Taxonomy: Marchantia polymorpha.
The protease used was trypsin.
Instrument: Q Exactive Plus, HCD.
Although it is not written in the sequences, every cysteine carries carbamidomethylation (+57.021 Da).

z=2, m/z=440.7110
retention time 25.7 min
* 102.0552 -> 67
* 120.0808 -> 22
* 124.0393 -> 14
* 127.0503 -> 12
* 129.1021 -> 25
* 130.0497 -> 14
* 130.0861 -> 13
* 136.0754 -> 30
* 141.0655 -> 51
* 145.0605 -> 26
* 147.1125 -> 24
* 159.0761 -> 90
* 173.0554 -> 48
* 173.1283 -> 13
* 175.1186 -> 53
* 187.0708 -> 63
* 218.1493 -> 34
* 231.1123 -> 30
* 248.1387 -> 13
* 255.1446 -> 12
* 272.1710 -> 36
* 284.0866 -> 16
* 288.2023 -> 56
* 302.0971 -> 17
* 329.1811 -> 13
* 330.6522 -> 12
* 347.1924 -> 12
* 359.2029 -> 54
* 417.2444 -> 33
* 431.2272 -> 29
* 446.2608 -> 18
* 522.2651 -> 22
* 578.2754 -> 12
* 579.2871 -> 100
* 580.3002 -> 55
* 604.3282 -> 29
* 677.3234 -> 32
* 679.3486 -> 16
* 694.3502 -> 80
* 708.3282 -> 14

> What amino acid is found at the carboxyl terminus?
R, arginine.

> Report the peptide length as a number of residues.
Length: 7 residues.

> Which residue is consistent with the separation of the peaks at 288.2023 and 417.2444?
Observed 129.0421, residue mass 129.0426, matched to glutamate (E).

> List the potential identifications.
GENYEIR (confidence 99%)

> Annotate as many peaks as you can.
a2 = 159.0761; y5 = 694.3502; imm. E = 102.0552; b2 = 187.0708; y2 = 288.2023; y1 = 175.1186; y3 = 417.2444; y5-NH3 = 677.3234; imm. Y = 136.0754; b3-NH3 = 284.0866

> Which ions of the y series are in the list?
y1, y2, y3 and y5.

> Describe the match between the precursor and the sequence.
From the calculated m/z, 440.7116, an error of -1.4 ppm follows.